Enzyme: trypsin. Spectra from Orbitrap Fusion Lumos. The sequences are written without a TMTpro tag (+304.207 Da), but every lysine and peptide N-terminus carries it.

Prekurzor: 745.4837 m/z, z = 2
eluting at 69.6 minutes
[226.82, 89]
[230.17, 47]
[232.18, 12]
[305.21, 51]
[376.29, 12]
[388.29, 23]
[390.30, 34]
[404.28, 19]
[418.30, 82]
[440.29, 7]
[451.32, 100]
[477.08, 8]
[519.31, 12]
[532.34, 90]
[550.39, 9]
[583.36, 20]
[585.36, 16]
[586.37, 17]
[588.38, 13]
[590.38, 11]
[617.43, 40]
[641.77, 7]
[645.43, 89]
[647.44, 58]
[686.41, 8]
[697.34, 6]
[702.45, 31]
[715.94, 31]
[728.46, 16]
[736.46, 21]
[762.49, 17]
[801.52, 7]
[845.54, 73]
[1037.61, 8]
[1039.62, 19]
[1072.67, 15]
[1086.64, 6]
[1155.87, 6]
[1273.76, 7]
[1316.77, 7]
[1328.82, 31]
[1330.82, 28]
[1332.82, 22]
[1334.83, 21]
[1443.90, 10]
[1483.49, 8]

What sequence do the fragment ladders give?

The neutral mass calculated from the precursor m/z 745.4837 and charge 2+ is 1488.953 Da.

The y series is read from the C-terminus and starts from water plus a proton (19.018):
y1 451.32: +432.30 = K(+304.21)
y2 550.39: +99.07 = V
y3 647.44: +97.05 = P
y5 845.54: +198.10 = possibly P + T (order not shown)
y7 1072.67: +227.13 = possibly A + R, or L/I + N, or Q + V (order not shown)
Whole peptide (MH+) minus the last y ion: 417.29 = L/I with the terminal +304.21

From a start of one proton (1.007), the b ions read from the N-terminal end:
b1 418.30: +417.29 = L/I with the terminal +304.21
b2 532.34: +114.04 = N
b3 645.43: +113.09 = L/I

These steps get as far as LNL[198.10]PVK, leaving the gaps open. Leu and Ile weigh the same, so both are written L.

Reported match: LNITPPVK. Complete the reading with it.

198.10: TP, 198.100 by calculation
Peptide mass: 1488.952 Da (calculated).

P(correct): 0.99
What each peak is: cleaved tag (305.21); a1 (390.30); b1 (418.30); y1 (451.32); b2 (532.34); y2 (550.39); a3 (617.43); b3 (645.43); y3 (647.44); b4-H2O (728.46); y5 (845.54); y7 (1072.67)